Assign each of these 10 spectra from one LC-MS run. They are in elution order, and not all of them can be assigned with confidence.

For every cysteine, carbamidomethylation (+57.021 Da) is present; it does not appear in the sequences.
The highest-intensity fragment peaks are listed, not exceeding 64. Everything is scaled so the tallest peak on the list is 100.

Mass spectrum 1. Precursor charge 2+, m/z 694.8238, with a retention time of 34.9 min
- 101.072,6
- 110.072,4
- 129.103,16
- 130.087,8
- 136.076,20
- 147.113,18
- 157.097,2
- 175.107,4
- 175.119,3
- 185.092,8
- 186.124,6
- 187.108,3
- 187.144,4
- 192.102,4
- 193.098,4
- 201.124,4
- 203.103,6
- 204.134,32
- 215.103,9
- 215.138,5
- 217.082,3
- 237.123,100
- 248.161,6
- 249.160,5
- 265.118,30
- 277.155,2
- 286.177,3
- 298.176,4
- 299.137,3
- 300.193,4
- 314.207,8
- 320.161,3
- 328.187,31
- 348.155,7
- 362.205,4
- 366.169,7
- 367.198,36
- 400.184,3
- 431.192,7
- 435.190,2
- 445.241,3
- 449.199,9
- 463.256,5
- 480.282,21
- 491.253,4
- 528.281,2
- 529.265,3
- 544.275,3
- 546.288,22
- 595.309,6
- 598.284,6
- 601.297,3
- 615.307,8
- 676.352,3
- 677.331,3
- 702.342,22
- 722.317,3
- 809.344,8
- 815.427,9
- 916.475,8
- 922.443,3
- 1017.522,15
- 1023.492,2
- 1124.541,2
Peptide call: TYTTISCP[Oxidation]SNTK
Probability: 50%
Assignments: 147.113 = y1; 248.161 = y2; 362.205 = y3; 722.317 = y6; 809.344 = y7; 922.443 = y8; 1023.492 = y9; 1124.541 = y10; 265.118 = b2; 366.169 = b3; 129.103 = y1-18; 130.087 = y1-17; 544.275 = y5-18; 348.155 = b3-18; 449.199 = b4-18; 237.123 = a2; 136.076 = imm. Y

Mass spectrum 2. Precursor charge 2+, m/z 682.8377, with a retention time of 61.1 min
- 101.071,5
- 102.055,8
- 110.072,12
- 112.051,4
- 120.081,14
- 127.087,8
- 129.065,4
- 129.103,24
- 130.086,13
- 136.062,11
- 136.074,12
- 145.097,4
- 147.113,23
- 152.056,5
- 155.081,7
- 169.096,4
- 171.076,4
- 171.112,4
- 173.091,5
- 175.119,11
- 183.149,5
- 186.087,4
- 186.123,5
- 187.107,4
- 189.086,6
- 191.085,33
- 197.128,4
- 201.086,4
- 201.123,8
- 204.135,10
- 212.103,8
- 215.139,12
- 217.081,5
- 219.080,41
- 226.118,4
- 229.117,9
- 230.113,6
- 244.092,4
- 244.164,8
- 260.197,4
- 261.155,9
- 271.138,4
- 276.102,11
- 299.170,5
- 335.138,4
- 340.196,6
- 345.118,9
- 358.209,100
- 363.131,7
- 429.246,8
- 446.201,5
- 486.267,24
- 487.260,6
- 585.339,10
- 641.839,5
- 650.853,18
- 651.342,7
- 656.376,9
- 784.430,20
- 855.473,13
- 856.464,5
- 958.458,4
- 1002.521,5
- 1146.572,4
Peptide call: M[Oxidation]AGSFAGAAVGAPGGK
Probability: 99%
Assignments: 147.113 = y1; 204.135 = y2; 261.155 = y3; 358.209 = y4; 429.246 = y5; 486.267 = y6; 585.339 = y7; 656.376 = y8; 784.430 = y10; 855.473 = y11; 219.080 = b2; 276.102 = b3; 363.131 = b4; 129.103 = y1-18; 130.086 = y1-17; 186.123 = y2-18; 187.107 = y2-17; 340.196 = y4-18; 155.081 = b2-64; 212.103 = b3-64; 345.118 = b4-18; 446.201 = b5-64; 191.085 = a2; 335.138 = a4; 101.071 = internal AG-28; 129.065 = internal AG; 169.096 = internal AP; 171.112 = internal AV; 226.118 = internal GAP; 271.138 = internal AGAA; 299.170 = internal GAAV; 120.081 = imm. F

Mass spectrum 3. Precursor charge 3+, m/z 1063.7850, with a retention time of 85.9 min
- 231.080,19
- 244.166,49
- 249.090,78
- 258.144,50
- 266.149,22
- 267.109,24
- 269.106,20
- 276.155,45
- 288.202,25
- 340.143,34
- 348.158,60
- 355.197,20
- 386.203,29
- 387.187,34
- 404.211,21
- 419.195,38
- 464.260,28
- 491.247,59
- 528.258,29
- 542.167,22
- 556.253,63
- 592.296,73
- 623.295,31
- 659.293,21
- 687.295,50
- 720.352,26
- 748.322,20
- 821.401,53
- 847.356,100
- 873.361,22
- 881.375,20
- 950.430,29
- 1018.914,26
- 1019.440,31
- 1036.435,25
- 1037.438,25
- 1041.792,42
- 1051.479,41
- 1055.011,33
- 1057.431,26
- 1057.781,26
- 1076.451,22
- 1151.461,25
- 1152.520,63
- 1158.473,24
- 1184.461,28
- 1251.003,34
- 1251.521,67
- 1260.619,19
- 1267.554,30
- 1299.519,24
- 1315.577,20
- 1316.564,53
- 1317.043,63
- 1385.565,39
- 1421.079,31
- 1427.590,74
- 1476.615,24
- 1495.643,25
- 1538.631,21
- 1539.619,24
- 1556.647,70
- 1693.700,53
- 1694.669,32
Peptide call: M[Oxidation]TVAHMWYDETIHECDTTETQTSQEK at M+2
Probability: 99%
Assignments: 276.155 = y2; 404.211 = y3; 491.247 = y4; 592.296 = y5; 720.352 = y6; 821.401 = y7; 950.430 = y8; 1051.479 = y9; 1152.520 = y10; 1267.554 = y11; 1427.590 = y12; 1556.647 = y13; 1693.700 = y14; 847.356 = y14^2+; 1076.451 = y18^2+; 1251.003 = y20^2+; 1316.564 = y21^2+; 249.090 = b2; 348.158 = b3; 419.195 = b4; 556.253 = b5; 687.295 = b6; 873.361 = b7; 1036.435 = b8; 1151.461 = b9; 258.144 = y2-18; 386.203 = y3-18; 387.187 = y3-17; 1538.631 = y13-18; 1539.619 = y13-17; 231.080 = b2-18; 355.197 = b4-64; 623.295 = b6-64; 1476.615 = b12-18; 528.258 = a5; 1057.431 = parent-17^3+; 267.109 = internal HE; 269.106 = internal HM; 340.143 = internal AHM; 542.167 = internal HECD; 1037.438 = b8 isotope

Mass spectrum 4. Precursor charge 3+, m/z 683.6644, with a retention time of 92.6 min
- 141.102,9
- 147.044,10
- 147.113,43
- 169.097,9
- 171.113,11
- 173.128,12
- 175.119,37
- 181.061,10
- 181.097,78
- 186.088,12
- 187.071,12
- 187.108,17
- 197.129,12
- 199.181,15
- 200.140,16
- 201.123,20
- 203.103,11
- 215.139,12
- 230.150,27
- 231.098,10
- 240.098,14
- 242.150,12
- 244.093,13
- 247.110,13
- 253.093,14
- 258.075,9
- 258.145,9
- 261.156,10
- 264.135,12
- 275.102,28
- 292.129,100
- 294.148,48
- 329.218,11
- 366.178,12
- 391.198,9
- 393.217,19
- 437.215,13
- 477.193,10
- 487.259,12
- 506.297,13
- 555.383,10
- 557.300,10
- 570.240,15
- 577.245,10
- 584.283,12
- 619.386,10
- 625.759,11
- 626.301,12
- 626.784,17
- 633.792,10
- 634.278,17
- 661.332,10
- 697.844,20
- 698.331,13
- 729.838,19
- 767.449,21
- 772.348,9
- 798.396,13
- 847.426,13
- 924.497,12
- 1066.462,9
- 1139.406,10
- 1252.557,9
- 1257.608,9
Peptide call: YQVSIHDN[Deamidated]GDHYLLVM[Oxidation]K
Probability: 85%
Assignments: 147.113 = y1; 294.148 = y2; 393.217 = y3; 506.297 = y4; 619.386 = y5; 729.838 = y12^2+; 292.129 = b2; 391.198 = b3; 772.348 = b13^2+; 230.150 = y2-64; 329.218 = y3-64; 555.383 = y5-64; 1257.608 = y11-64; 697.844 = y12-64^2+; 275.102 = b2-17; 625.759 = b11-17^2+; 264.135 = a2; 366.178 = internal IHD

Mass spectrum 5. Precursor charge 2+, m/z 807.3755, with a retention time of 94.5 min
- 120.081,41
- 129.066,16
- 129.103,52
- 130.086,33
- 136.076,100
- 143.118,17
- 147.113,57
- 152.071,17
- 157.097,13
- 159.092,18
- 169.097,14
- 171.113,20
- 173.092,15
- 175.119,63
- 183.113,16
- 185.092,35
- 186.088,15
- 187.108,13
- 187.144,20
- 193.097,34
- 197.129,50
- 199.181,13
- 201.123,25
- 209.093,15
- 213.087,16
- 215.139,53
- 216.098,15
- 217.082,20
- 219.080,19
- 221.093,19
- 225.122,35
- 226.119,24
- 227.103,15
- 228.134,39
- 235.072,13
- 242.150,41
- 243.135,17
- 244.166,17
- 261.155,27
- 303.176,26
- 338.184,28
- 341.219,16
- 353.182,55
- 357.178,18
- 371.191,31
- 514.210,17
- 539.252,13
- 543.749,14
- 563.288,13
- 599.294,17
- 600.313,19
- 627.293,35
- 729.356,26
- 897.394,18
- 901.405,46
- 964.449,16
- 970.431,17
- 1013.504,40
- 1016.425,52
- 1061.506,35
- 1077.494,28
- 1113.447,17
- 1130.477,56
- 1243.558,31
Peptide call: ELQLNN[Deamidated]GDEYVYR
Probability: 99%
Assignments: 175.119 = y1; 338.184 = y2; 600.313 = y4; 729.356 = y5; 901.405 = y7; 1016.425 = y8; 1130.477 = y9; 1243.558 = y10; 243.135 = b2; 371.191 = b3; 1113.447 = y9-17; 225.122 = b2-18; 353.182 = b3-18; 215.139 = a2; 136.076 = imm. Y

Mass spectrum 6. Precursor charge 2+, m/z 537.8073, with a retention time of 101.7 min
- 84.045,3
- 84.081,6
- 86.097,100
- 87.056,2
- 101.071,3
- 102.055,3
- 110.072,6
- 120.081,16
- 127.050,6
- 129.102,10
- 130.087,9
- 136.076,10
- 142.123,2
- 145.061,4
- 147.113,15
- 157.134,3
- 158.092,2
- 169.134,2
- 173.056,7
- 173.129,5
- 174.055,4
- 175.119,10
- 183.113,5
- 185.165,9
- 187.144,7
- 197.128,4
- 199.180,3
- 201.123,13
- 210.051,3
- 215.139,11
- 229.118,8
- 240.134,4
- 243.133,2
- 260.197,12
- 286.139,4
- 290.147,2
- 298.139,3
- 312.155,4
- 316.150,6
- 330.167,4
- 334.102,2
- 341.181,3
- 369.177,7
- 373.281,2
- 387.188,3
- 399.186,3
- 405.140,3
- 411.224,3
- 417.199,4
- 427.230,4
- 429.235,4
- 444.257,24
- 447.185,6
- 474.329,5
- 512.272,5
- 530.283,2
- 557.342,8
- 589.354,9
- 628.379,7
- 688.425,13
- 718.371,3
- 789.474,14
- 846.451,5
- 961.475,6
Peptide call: GDLTVDTIIK
Probability: 99%
Assignments: 147.113 = y1; 260.197 = y2; 373.281 = y3; 474.329 = y4; 589.354 = y5; 688.425 = y6; 789.474 = y7; 173.056 = b2; 286.139 = b3; 387.188 = b4; 129.102 = y1-18; 130.087 = y1-17; 369.177 = b4-18; 145.061 = a2; 173.129 = internal TV-28; 183.113 = internal TV-18; 187.144 = internal LT-28; 197.128 = internal LT-18; 201.123 = internal TV; 215.139 = internal LT; 229.118 = internal DL; 298.139 = internal TVD-18; 312.155 = internal DLT-18; 316.150 = internal TVD; 330.167 = internal DLT; 417.199 = internal TVDT; 429.235 = internal DLTV; 84.081 = imm. K-17; 86.097 = imm. L/I

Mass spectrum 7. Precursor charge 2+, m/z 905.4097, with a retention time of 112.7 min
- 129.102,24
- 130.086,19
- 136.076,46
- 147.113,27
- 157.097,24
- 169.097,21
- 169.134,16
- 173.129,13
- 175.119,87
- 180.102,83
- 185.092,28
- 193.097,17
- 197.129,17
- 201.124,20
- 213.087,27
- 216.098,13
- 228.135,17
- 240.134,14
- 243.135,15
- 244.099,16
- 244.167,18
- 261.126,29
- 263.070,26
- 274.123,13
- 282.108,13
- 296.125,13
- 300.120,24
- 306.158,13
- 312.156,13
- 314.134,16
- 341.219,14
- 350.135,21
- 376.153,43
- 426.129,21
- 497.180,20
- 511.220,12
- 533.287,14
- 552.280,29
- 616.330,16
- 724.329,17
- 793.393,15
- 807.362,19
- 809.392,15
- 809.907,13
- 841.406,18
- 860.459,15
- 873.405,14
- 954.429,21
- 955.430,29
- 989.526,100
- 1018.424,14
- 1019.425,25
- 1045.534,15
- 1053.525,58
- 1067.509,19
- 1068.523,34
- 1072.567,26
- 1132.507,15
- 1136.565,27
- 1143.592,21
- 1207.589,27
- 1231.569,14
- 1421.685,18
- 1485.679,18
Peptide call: IM[Oxidation]DYAM[Dioxidation]PYMIQVMR
Probability: 20%
Competing matches: IM[Oxidation]DYAMPYM[Dioxidation]IQVMR - 20%
Assignments (first sequence): 175.119 = y1; 306.158 = y2; 533.287 = y4; 261.126 = b2; 376.153 = b3; 197.129 = b2-64; 312.156 = b3-64; 873.405 = parent-64^2+; 136.076 = imm. Y

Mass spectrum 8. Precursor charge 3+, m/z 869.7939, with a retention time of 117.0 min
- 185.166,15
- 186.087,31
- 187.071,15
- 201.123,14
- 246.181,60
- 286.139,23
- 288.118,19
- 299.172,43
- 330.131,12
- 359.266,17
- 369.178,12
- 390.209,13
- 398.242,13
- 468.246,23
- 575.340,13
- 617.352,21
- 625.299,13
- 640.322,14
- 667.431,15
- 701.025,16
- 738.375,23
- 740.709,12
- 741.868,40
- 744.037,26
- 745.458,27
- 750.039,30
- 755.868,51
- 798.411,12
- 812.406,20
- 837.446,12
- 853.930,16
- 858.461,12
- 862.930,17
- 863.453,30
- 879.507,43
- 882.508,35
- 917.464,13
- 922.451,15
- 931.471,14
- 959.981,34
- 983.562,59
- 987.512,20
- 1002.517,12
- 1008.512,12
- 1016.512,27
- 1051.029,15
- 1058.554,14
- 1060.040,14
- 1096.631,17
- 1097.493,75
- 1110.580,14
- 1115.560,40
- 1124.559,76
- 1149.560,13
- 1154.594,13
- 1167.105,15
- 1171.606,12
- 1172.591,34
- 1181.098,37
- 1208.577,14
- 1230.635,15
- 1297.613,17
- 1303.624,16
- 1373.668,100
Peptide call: NALVLRPDYESDHLTHGISEIVK at M+1
Probability: 99%
Assignments: 246.181 = y2; 359.266 = y3; 575.340 = y5; 745.458 = y7; 882.508 = y8; 983.562 = y9; 1096.631 = y10; 617.352 = y11^2+; 1154.594 = y20^2+; 186.087 = b2; 299.172 = b3; 398.242 = b4; 667.431 = b6; 879.507 = b8; 1171.606 = b10; 1373.668 = b12; 755.868 = b13^2+; 812.406 = b14^2+; 862.930 = b15^2+; 931.471 = b16^2+; 959.981 = b17^2+; 1016.512 = b18^2+; 1060.040 = b19^2+; 1124.559 = b20^2+; 1181.098 = b21^2+; 1230.635 = b22^2+; 853.930 = b15-18^2+; 922.451 = b16-18^2+; 1051.029 = b19-18^2+; 1115.560 = b20-18^2+; 1172.591 = b21-17^2+; 863.453 = parent-18^3+; 201.123 = internal IS

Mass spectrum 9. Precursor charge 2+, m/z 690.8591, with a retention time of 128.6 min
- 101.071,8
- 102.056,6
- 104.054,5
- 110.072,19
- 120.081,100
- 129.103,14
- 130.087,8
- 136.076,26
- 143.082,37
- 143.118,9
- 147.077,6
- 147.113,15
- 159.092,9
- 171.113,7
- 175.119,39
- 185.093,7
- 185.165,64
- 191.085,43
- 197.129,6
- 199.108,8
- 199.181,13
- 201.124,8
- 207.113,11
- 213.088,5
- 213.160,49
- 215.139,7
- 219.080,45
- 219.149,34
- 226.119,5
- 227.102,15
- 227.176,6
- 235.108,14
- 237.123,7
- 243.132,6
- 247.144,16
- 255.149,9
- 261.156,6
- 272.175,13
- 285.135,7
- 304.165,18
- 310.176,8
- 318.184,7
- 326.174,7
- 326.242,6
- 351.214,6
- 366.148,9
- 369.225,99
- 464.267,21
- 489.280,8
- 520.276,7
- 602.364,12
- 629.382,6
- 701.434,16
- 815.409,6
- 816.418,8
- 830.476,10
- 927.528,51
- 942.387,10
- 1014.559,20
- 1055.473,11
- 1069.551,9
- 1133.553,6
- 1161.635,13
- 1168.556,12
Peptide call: IVLLDCN[Deamidated]LEYK
Probability: 70%
Assignments: 147.113 = y1; 310.176 = y2; 942.387 = y7; 1055.473 = y8; 1168.556 = y9; 213.160 = b2; 326.242 = b3; 129.103 = y1-18; 130.087 = y1-17; 185.165 = a2; 102.056 = imm. E; 136.076 = imm. Y

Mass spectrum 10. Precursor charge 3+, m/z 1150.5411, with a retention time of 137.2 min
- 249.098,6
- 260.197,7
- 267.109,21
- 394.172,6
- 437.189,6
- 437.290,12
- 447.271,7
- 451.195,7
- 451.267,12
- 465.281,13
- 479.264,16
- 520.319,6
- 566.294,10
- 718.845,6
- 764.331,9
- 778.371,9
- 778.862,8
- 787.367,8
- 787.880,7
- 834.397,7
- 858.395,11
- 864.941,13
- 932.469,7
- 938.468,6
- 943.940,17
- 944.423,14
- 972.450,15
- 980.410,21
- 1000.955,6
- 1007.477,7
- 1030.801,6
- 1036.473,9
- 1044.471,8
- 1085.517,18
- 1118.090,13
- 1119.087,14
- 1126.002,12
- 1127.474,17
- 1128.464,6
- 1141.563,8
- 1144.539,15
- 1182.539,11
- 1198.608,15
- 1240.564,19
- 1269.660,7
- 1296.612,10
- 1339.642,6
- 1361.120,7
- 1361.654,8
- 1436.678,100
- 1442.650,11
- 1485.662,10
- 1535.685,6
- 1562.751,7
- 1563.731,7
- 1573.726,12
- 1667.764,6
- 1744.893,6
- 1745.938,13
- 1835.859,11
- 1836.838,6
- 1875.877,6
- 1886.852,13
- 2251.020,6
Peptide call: IVEHSYENILYSNPSEHPVLFSESSWNDR at M+1
Probability: 95%
Assignments: 764.331 = y6; 980.410 = y8; 1127.474 = y9; 1240.564 = y10; 1339.642 = y11; 1436.678 = y12; 718.845 = y12^2+; 1573.726 = y13; 787.367 = y13^2+; 1886.852 = y16; 943.940 = y16^2+; 1000.955 = y17^2+; 1044.471 = y18^2+; 2251.020 = y19; 1126.002 = y19^2+; 1182.539 = y20^2+; 1485.662 = y25^2+; 1036.473 = y26^3+; 479.264 = b4; 566.294 = b5; 858.395 = b7; 972.450 = b8; 1085.517 = b9; 1198.608 = b10; 1361.654 = b11; 1562.751 = b13; 1875.877 = b16; 778.371 = y13-18^2+; 778.862 = y13-17^2+; 451.267 = a4; 1144.539 = parent-17^3+; 249.098 = internal EH-18; 267.109 = internal EH; 447.271 = internal HPVL; 451.195 = internal PSEH

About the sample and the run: Species listed for the study: Caenorhabditis elegans and Homo sapiens. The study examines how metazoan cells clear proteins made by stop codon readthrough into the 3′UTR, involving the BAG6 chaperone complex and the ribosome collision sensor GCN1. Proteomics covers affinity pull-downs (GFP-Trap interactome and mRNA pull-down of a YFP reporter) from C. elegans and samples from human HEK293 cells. Peptides were produced with trypsin as the protease. MS/MS on Q Exactive HF, fragmentation by HCD.